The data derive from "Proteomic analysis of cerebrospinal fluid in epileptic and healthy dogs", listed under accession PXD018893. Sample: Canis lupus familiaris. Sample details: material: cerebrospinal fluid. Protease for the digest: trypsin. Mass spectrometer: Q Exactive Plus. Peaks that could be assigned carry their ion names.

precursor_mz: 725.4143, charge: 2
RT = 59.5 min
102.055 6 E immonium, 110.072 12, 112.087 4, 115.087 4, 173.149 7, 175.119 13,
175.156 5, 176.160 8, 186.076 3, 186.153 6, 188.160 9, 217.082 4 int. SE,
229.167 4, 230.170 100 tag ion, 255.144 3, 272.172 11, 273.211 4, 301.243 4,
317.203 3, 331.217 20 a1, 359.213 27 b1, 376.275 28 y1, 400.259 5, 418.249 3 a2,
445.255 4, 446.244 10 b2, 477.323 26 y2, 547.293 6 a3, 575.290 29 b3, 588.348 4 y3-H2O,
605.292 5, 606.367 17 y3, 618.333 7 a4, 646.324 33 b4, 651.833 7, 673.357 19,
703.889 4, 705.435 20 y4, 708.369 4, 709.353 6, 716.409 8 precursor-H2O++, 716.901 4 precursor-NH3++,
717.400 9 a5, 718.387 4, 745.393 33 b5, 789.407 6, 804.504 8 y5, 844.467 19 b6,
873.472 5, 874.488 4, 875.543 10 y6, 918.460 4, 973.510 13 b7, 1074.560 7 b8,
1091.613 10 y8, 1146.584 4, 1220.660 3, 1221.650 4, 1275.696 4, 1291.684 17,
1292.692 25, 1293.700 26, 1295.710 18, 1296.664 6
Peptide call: [TMT6plex]-ESEAVVETK[TMT6plex] - 99%
Mods: a TMT 6/10/11-plex tag on the N-terminus and a TMT 6/10/11-plex tag on K9
Elemental formula: C57[13C]8H110N12[15N]2O22
Error: +0.8 ppm
Intensity explained: 62%
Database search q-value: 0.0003
From protein: Peptidylglycine alpha-amidating monooxygenase (PAM, A0A8C0N7U8)
Location: 862-870
Species: Canis lupus
Observed mass: 1448.814 Da
Order not shown by the fragments: none